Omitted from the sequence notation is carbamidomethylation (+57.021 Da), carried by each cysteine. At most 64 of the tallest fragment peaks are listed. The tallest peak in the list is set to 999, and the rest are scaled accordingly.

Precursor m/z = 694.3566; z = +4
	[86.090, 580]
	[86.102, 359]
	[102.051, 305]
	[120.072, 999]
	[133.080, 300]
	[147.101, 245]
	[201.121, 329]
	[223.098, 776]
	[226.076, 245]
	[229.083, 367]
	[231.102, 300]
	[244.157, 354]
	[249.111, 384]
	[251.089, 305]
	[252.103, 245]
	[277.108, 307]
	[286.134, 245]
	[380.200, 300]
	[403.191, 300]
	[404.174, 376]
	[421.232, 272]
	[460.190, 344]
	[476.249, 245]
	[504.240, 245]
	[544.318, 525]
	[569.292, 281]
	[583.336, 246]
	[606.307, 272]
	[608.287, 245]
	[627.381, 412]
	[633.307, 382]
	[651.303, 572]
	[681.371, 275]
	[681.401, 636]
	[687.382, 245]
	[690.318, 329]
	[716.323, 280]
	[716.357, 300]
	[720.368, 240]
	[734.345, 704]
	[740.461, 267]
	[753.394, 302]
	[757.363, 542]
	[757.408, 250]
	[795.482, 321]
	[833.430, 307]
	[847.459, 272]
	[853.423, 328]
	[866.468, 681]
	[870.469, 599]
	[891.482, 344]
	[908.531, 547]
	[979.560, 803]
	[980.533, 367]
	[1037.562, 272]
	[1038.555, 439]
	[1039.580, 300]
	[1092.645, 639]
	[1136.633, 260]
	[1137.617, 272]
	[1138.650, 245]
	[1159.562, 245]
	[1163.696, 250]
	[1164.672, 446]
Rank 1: TPTGFFTLEFENNLALLNAHHFLK, probability 0.90
Mods: none
Chemical formula: C131H192N32O35
Mass error: -9.2 ppm
Backbone bonds with an ion: 7 of 23
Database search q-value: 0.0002
Order not shown by the fragments: T1-F5, T7-A15, N18-A19, H21-K24
Peak labels:
979.560  y8
734.345  b7-H2O
866.468  y7
1092.645  y9
651.303  b6
544.318  y4
633.307  b6-H2O
403.191  int. PTGF
681.371  y5
476.249  a5
504.240  b5
687.382  y12-NH3²⁺

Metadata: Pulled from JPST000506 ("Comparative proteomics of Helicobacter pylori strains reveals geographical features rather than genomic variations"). Conditions of this sample: organism: Helicobacter pylori. The digestion used trypsin.